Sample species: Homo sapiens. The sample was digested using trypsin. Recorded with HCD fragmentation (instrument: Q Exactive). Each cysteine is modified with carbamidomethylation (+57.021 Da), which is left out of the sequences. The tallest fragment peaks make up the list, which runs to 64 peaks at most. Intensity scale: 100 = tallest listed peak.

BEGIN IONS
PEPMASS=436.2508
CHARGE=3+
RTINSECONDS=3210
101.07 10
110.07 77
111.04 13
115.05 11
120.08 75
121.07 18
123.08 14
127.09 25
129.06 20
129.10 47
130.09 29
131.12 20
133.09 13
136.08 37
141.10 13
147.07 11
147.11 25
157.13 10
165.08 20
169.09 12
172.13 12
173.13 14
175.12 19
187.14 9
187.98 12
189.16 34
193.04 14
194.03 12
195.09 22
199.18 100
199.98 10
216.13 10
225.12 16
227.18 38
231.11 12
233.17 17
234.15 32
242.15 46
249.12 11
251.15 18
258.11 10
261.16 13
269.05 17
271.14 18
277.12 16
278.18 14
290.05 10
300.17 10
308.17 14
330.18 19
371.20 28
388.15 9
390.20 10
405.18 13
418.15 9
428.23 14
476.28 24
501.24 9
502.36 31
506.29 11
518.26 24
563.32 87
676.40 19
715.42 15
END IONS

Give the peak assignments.
101.07: Imm-Q; 120.08: Imm-F; 129.10: y1-H2O; 130.09: y1-NH3; 147.11: y1; 216.13: y2-H2O; 225.12: b2-NH3; 234.15: y2; 242.15: b2; 371.20: b3; 390.20: internal-EFL; 405.18: internal-QEF; 476.28: y3; 501.24: b4-NH3; 518.26: b4; 563.32: y4; 676.40: y5

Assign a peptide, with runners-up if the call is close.
LQEFLLSK[+114.0429]SK
ID confidence: 0.99
Could also be: none found

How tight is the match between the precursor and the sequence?
The calculated value is m/z 436.2504, and the resulting error is +1.0 ppm.

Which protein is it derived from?
Histone deacetylase 5 (HDAC5, Q9UQL6), residues 187 to 196.